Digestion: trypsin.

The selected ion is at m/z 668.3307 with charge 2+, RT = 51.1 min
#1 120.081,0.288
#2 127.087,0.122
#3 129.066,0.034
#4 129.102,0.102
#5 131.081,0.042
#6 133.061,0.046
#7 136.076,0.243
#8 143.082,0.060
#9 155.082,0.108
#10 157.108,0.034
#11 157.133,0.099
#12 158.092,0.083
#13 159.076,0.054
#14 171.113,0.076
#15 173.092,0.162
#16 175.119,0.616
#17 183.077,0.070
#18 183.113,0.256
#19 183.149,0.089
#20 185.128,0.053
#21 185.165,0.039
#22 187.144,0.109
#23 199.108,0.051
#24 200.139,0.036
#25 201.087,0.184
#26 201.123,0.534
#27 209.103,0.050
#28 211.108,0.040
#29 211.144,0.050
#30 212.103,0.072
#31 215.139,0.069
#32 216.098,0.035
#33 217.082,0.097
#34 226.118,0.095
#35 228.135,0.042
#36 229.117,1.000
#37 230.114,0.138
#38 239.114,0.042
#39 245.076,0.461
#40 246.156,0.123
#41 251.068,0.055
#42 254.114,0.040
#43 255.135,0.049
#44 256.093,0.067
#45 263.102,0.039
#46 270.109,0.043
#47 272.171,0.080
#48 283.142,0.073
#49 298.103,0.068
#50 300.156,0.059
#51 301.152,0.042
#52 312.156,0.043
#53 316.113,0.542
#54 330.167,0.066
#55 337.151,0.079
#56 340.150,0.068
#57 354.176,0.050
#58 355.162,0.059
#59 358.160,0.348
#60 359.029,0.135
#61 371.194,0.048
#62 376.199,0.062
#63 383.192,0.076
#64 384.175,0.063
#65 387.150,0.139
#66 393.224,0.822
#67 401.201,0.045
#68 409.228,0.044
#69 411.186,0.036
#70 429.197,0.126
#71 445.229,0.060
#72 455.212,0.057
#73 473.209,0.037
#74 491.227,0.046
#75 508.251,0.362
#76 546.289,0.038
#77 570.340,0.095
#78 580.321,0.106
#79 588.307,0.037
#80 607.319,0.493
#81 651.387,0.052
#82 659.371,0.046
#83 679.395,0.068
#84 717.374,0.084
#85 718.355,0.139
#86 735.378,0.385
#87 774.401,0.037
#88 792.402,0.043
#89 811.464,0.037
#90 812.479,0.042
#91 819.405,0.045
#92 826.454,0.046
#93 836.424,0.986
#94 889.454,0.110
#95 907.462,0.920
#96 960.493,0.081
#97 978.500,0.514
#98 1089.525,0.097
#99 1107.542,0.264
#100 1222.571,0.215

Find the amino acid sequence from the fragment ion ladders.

Precursor record: m/z 668.3307 | charge 2+ | neutral mass 1334.647 Da.

Start at 19.018 (water plus a proton) and follow the y series from the C-terminus:
y1 175.119: +156.101 = R
y2 246.156: +71.037 = A
y3 393.224: +147.068 = F
y4 508.251: +115.027 = D
y5 607.319: +99.068 = V
y6 735.378: +128.059 = Q
y7 836.424: +101.046 = T
y8 907.462: +71.038 = A
y9 978.500: +71.038 = A
y10 1107.542: +129.042 = E
y11 1222.571: +115.029 = D
Going from the last y ion to the whole peptide (MH+): 113.08 = L/I

b series (read from the N-terminus; start 1.007, a proton):
b2 229.117: +228.110 = possibly D + L/I, or E + V, or M + P (order not shown)
b3 358.160: +129.043 = E
b4 429.197: +71.037 = A

Peptide match LDEAATQVDFAR; calc. mass 1334.647 Da. The masses do not tell L from I, so that choice is not read from the ladders.

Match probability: 99%
Annotation:
120.081 → imm(F)
143.082 → internal-AA
155.082 → internal-AT-H2O
157.108 → y1-H2O
158.092 → y1-NH3
173.092 → internal-AT
175.119 → y1
183.077 → internal-EA-H2O
200.139 → internal-QV-CO
201.087 → internal-EA
201.123 → a2
211.108 → b2-H2O
212.103 → internal-TQ-H2O
217.082 → internal-DE-CO
228.135 → internal-QV
229.117 → b2
230.114 → internal-TQ
245.076 → internal-DE
246.156 → y2
263.102 → internal-DF
283.142 → internal-ATQ-H2O
298.103 → internal-DEA-H2O
301.152 → internal-ATQ
316.113 → internal-DEA
330.167 → a3
340.150 → b3-H2O
358.160 → b3
376.199 → y3-NH3
387.150 → internal-DEAA
393.224 → y3
401.201 → a4
411.186 → b4-H2O
429.197 → b4
445.229 → y8-H2O^2
491.227 → y4-NH3
508.251 → y4
607.319 → y5
717.374 → y6-H2O
718.355 → y6-NH3
735.378 → y6
819.405 → y7-NH3
836.424 → y7
889.454 → y8-H2O
907.462 → y8
960.493 → y9-H2O
978.500 → y9
1089.525 → y10-H2O
1107.542 → y10
1222.571 → y11